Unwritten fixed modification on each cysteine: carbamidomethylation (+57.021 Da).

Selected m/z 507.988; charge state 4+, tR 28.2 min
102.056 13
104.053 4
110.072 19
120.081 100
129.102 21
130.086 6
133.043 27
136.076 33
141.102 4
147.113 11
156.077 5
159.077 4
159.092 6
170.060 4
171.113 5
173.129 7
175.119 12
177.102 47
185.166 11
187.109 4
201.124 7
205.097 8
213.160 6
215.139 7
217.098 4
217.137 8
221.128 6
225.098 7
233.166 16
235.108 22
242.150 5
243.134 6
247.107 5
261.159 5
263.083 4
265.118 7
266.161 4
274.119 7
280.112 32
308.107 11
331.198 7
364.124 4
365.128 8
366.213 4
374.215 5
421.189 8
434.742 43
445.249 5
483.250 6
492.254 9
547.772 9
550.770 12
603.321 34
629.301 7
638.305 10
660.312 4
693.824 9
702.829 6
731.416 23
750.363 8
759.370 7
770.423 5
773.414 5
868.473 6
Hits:
1. GFCFLEYEDHKSAAQAR, probability 0.99
Mods: only the fixed ones; Molecular formula: C89H129N25O28S; Calculated mass: 2027.9160 Da; Backbone bonds with an ion: 12 of 16; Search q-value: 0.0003; Protein: Heterogeneous nuclear ribonucleoprotein R (HNRNPR, O43390); Protein positions: 290-306; Taxon: Homo sapiens; Neutral mass: 2027.923 Da; Residues the ladder does not order: G1-F2, Y7-E8, S12-A13, Q15-A16
Identified fragments:
175.119: y1
374.215: y3
445.249: y4
603.321: y6
731.416: y7
366.213: y7²⁺
868.473: y8
434.742: y8²⁺
492.254: y9²⁺
638.305: y11²⁺
702.829: y12²⁺
759.370: y13²⁺
205.097: b2
365.128: b3
483.250: y9-H2O²⁺
547.772: y10-H2O²⁺
629.301: y11-H2O²⁺
693.824: y12-H2O²⁺
750.363: y13-H2O²⁺
177.102: a2
159.077: int. SA
215.139: int. LE-CO
233.166: int. FL-CO
243.134: int. LE
261.159: int. FL
266.161: int. HK
280.112: int. FC-CO
308.107: int. FC
421.189: int. CFL
102.056: imm E
110.072: imm H
120.081: imm F
133.043: imm C(cam)
136.076: imm Y

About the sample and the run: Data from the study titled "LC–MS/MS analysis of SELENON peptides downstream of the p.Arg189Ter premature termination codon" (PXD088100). Taxon: Homo sapiens. Whole-cell lysates or FLAG immunoprecipitates were gel-separated, reduced, alkylated and digested in-gel with trypsin. Analysis used EASY-nLC 1000 nano-LC-MS/MS on a Q Exactive Plus. The sample: strain: HEK293; material: cultured cells; genotype: expressing SELENON R189* nonsense variant (FLAG-tagged); treatment: sodium selenite; dose: 1 µM; extract: whole-cell lysate, gel-separated. Proteins were subjected to digestion with trypsin. Frag. method: HCD.